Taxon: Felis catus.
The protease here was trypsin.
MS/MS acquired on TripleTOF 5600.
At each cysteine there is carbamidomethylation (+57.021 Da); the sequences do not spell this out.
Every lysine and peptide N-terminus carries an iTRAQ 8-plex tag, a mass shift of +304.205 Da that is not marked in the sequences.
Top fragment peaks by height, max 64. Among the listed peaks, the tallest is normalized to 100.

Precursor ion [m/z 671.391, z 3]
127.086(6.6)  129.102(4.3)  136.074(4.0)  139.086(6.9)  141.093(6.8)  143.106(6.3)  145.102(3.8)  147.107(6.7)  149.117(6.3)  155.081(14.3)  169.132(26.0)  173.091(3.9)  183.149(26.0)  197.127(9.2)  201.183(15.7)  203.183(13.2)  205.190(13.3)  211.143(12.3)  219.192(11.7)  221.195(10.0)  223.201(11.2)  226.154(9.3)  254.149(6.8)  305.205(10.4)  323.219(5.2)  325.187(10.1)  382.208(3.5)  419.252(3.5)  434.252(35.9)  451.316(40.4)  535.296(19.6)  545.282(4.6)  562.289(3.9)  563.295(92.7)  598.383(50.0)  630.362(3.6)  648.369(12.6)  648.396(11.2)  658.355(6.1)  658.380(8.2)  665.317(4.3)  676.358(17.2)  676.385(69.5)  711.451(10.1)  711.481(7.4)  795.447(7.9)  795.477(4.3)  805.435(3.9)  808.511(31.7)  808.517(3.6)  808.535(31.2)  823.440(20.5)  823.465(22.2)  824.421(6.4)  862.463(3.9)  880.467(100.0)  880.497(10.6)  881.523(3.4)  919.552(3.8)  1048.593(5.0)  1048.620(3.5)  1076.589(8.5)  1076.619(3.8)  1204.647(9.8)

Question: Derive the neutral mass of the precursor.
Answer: The expression (m/z − 1.00728) × 3 evaluates to 2011.151 Da.

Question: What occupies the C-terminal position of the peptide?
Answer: Lysine, symbol K.

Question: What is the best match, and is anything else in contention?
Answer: EEIFGPVQPLFK (firm)

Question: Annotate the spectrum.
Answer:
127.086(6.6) [GP-CO internal]  129.102(4.3) [?]  136.074(4.0) [?]  139.086(6.9) [?]  141.093(6.8) [?]  143.106(6.3) [?]  145.102(3.8) [?]  147.107(6.7) [?]  149.117(6.3) [?]  155.081(14.3) [GP internal]  169.132(26.0) [PV-CO internal]  173.091(3.9) [?]  183.149(26.0) [PL-CO internal]  197.127(9.2) [PV internal]  201.183(15.7) [?]  203.183(13.2) [?]  205.190(13.3) [?]  211.143(12.3) [PL internal]  219.192(11.7) [?]  221.195(10.0) [?]  223.201(11.2) [?]  226.154(9.3) [?]  254.149(6.8) [GPV internal]  305.205(10.4) [?]  323.219(5.2) [?]  325.187(10.1) [PVQ internal]  382.208(3.5) [GPVQ internal]  419.252(3.5) [?]  434.252(35.9) [b1]  451.316(40.4) [y1]  535.296(19.6) [a2]  545.282(4.6) [b2-H2O]  562.289(3.9) [?]  563.295(92.7) [b2]  598.383(50.0) [y2]  630.362(3.6) [?]  648.369(12.6) [?]  648.396(11.2) [?]  658.355(6.1) [?]  658.380(8.2) [?]  665.317(4.3) [?]  676.358(17.2) [?]  676.385(69.5) [b3]  711.451(10.1) [?]  711.481(7.4) [?]  795.447(7.9) [a4]  795.477(4.3) [?]  805.435(3.9) [b4-H2O]  808.511(31.7) [?]  808.517(3.6) [y4]  808.535(31.2) [?]  823.440(20.5) [b4]  823.465(22.2) [?]  824.421(6.4) [?]  862.463(3.9) [b5-H2O]  880.467(100.0) [b5]  880.497(10.6) [?]  881.523(3.4) [?]  919.552(3.8) [y5-NH3]  1048.593(5.0) [a7]  1048.620(3.5) [?]  1076.589(8.5) [b7]  1076.619(3.8) [?]  1204.647(9.8) [b8]

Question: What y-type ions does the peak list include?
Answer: y1, y2 and y4.

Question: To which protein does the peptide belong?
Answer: Aldehyde dehydrogenase domain-containing protein (ALDH1B1, A0ABI7WQ65), residues 417 to 428.

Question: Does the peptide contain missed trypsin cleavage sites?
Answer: No site was missed.